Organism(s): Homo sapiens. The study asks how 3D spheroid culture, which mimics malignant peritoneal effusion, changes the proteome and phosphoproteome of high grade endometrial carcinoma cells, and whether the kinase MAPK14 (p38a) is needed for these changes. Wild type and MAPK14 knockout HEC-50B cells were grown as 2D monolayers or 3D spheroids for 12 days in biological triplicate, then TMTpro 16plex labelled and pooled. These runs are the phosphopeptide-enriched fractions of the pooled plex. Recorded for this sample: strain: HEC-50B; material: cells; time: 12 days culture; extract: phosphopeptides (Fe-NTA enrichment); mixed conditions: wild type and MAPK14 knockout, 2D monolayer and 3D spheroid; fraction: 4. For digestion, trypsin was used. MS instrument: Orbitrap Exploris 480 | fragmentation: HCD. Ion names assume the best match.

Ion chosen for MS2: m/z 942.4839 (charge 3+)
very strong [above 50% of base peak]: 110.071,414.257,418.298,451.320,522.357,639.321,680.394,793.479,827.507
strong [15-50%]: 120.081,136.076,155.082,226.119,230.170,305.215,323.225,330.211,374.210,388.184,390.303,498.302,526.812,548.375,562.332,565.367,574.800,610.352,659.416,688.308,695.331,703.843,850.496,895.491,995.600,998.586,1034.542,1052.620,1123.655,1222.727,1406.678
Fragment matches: y1 = 451.32; y2 = 522.36; y3 = 659.42; y3^2 = 330.21; y5 = 827.51; y5^2 = 414.26; y7 = 995.60; y7^2 = 498.30; y8 = 1052.62; y8^2 = 526.81; y9 = 1123.66; y9^2 = 562.33; y10 = 1222.73; b1 = 418.30; b2 = 565.37; b3 = 680.39; b4 = 793.48; b5 = 850.50; b7-H3PO4 = 1034.54; b10-H3PO4 = 1406.68; a1 = 390.30; int. GP = 155.08; int. AGP = 226.12; imm(H) = 110.07; imm(F) = 120.08; tag ion = 305.22
Candidate: (+304.21)-IFDLGS(+79.97)DNEEVVAGPAPAHAK(+304.21)
Estimated probability: 0.99
Formula: C110[13C]14H196N27[15N]4O41P; Monoisotopic mass: 2824.4294 Da; Error: +0.2 ppm; Share of listed intensity explained: 75%; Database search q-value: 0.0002; Precursor neutral mass: 2824.430 Da; Residues whose order the peaks leave open: S6-V11, P15-A16, P17-A18